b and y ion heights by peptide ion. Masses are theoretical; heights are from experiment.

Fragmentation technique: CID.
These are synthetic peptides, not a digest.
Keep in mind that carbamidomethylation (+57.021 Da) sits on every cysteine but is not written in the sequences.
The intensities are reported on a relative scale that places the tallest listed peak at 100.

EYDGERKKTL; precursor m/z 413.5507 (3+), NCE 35
132.102 | 2 "y1" / 233.150 | 6 "y2" / 245.173 | 2 "y4++" / 293.113 | 11 "b2" / 323.224 | 76 "y5++" /
361.245 | 2 "y3" / 375.656 | 5 "b6++" / 416.256 | 62 "y7++" / 439.704 | 2 "b7++" / 465.162 | 15 "b4" /
473.769 | 93 "y8++" / 489.340 | 2 "y4" / 503.751 | 9 "b8++" / 554.275 | 100 "b9++" / 555.301 | 33 "y9++" /
878.400 | 1 "b7"

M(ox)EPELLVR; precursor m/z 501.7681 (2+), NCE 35
175.119 | 6 "y1" / 274.187 | 6 "y2" / 277.085 | 21 "b2" / 315.203 | 1 "y5++" / 363.729 | 16 "y6++" /
374.138 | 3 "b3" / 387.271 | 7 "y3" / 428.250 | 2 "y7++" / 616.265 | 3 "b5" / 629.398 | 4 "y5" /
726.451 | 100 "y6" / 729.349 | 4 "b6" / 828.417 | 3 "b7" / 855.493 | 3 "y7"

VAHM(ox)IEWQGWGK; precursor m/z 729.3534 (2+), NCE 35
204.134 | 1 "y2" / 308.172 | 13 "b3" / 381.190 | 1 "y6++" / 390.214 | 4 "y3" / 442.210 | 1 "b7++" /
447.235 | 7 "y4" / 455.207 | 10 "b4" / 502.253 | 3 "y8++" / 506.239 | 1 "b8++" / 534.750 | 1 "b9++" /
568.291 | 7 "b5" / 575.294 | 7 "y5" / 627.790 | 3 "b10++" / 644.301 | 100 "y10++" / 656.301 | 15 "b11++" /
679.819 | 15 "y11++" / 697.334 | 58 "b6" / 761.373 | 7 "y6" / 883.413 | 4 "b7" / 890.416 | 11 "y7" /
1003.500 | 19 "y8" / 1011.472 | 7 "b8" / 1068.493 | 3 "b9" / 1150.535 | 23 "y9" / 1254.572 | 9 "b10" /
1287.594 | 1 "y10" / 1311.594 | 4 "b11" / 1358.631 | 1 "y11"